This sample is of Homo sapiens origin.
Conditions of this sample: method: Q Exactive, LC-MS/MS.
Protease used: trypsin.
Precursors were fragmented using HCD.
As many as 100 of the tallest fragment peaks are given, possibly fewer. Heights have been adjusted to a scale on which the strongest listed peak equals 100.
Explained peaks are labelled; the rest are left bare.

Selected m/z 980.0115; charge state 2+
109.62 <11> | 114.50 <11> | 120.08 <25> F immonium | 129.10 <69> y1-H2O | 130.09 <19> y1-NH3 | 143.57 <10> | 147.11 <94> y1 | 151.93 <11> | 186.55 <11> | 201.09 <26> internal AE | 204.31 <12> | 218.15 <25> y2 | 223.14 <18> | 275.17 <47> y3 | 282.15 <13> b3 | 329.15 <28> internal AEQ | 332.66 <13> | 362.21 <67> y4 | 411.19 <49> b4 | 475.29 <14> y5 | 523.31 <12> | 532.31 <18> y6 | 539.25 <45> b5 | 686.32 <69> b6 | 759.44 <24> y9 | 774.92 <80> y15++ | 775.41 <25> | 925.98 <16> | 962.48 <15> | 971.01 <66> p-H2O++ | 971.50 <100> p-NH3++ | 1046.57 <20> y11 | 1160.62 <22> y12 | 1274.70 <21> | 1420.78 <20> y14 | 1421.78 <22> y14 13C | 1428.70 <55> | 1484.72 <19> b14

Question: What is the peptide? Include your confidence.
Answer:
  [Gln->pyro-Glu]-QVAEQFLNMRGGLGLSGAK | 0.99